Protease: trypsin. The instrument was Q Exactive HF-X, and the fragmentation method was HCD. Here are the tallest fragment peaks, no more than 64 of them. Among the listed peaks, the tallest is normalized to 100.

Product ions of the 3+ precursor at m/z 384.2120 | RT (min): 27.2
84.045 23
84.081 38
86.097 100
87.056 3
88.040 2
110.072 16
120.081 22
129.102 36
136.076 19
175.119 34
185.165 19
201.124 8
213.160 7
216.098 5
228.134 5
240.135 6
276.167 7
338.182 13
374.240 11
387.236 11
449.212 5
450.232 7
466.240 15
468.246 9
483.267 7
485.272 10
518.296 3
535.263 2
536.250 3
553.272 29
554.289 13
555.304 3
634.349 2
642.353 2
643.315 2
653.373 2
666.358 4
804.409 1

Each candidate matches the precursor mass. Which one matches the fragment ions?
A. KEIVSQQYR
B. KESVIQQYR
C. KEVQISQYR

Option: C; peptide: KEVQISQYR. b and y ions that find a matching peak: 3 for A, 3 for B and 6 for C.

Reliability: 99%
What each peak is: {"84.045": "imm E-18", "84.081": "imm K-17", "86.097": "imm L/I", "136.076": "imm Y", "175.119": "y1", "201.124": "int. IS", "216.098": "int. SQ", "228.134": "int. VQ", "240.135": "b2-18", "338.182": "y2", "449.212": "y3-17", "466.240": "y3", "468.246": "b4-17", "485.272": "b4", "535.263": "y4-18", "536.250": "y4-17", "553.272": "y4", "666.358": "y5"}